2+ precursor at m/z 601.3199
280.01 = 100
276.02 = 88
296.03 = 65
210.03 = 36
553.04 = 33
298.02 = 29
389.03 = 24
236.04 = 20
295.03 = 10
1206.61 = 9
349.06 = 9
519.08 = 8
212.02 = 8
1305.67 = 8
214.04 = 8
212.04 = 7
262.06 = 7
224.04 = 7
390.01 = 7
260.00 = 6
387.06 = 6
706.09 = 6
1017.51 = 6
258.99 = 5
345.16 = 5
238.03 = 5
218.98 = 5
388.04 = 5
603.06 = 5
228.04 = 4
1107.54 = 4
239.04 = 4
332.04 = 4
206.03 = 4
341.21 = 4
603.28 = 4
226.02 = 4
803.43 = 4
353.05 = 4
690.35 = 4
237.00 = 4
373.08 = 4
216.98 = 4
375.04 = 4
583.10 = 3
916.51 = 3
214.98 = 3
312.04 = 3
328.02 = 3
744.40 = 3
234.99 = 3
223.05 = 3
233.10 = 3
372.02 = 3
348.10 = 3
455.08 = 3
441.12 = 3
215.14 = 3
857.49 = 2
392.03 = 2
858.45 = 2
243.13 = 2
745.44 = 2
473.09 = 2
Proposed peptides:
1) LAC(+57.02)LGNDGILR [90%]
Chemical formula: C50H88N16O16S
Theoretical neutral mass: 1200.6285 Da
Mass error: -2.7 ppm
Share of listed intensity explained: 3%
Cleavages seen: 3 of 10
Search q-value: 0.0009
Taxon: Saccharomyces cerevisiae
Measured neutral mass: 1200.625 Da
Residues the ladder does not order: L1-A2, G5-R11
What each peak is:
ion	m/z
y7+	744.40
y8+ +L	857.49
y9+ +C(+57.02)	1017.51
b3+ +LAC(+57.02)	345.16

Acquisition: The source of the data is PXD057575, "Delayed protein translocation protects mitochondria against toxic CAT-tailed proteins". This sample is of Saccharomyces cerevisiae origin. Conditions of this sample: material: cells; treatment: GFP-Trap pull-down of NS-mtGFP; medium: SLac-Ura with 0.5% galactose; time: 20 h growth; extract: on-bead tryptic digest. For digestion, trypsin was used. The data come from impact II. Note that fragments of known charge are reported as if singly charged.